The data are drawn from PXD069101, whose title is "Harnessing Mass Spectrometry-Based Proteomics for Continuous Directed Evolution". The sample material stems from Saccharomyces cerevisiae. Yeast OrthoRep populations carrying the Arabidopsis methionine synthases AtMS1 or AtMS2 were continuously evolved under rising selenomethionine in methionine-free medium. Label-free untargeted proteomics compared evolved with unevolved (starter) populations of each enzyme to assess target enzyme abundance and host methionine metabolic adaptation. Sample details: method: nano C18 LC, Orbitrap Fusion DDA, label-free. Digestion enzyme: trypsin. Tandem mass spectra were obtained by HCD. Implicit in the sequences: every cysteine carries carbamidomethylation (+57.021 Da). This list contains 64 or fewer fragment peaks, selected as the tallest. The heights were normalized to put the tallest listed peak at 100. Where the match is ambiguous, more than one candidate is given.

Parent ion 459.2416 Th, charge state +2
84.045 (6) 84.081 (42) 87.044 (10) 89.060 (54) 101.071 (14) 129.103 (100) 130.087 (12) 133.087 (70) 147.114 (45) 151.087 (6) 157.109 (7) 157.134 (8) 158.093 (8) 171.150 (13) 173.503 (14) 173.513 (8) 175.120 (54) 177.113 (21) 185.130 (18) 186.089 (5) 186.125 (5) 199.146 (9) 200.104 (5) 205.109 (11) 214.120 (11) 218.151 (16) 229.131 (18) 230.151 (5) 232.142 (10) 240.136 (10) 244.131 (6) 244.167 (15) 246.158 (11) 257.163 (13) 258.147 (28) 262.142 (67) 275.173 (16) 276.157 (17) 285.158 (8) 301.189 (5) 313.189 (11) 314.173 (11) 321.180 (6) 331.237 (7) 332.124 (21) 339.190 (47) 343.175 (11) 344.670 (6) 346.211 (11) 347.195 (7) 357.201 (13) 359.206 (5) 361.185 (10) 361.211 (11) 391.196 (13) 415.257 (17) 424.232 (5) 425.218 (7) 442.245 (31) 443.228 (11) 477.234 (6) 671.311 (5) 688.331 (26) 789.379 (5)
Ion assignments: 147.114: y1 +K | 477.234: y5 | 688.331: y7 +PN | 344.670: y7(2+) | 789.379: y8 +T | 230.151: b2 +KT | 129.103: y1-H2O | 130.087: y1-NH3 | 671.311: y7-NH3 | 84.045: E-H2O immonium | 84.081: K-NH3 immonium
ID: KTPNGEGSK (confidence 90%)
Formula: C37H64N12O15
Theoretical neutral mass: 916.4614 Da
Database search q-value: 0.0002
Protein: Small ribosomal subunit protein uS10 (RPS20, P38701)
Taxon: Saccharomyces cerevisiae
Neutral mass: 916.469 Da
Stretches of unproven order: P3-N4, G5-S8